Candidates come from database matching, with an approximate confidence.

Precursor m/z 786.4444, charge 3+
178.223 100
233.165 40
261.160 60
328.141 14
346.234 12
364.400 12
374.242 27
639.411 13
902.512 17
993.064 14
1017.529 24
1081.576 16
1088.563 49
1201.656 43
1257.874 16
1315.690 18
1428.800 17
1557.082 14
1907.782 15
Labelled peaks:
* 902.512 = y7
* 1017.529 = y8 +D
* 1088.563 = y9 +A
* 1201.656 = y10 +L
* 261.160 = b2 +IF
* 374.242 = b3 +L
* 233.165 = a2
Possible peptides:
1. IFLLTNNNLLLADQK(gg)SGQIK (probable, 90%)
Modified residues: a diglycine remnant of ubiquitin on K15
Chemical formula: C105H177N29O32
Calculated monoisotopic mass: 2356.3114 Da
Precursor mass error: -0.0 ppm
Backbone bonds with an ion: 6 of 19
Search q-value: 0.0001
Protein: Unconventional myosin-Ib (MYO1B, O43795)
Position in protein: 1007-1026

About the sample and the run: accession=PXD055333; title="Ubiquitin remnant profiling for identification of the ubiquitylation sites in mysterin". Organism of origin: Homo sapiens. Sample details: strain: HEK293T; material: cells; genotype: mysterin RING finger and ATPase mutant (H4014N/K2426A/K2775A) overexpression; extract: K-ε-GG ubiquitin remnant peptide enrichment. The digesting enzyme was trypsin. MS2 spectra: HCD, acquired on Orbitrap Fusion Lumos.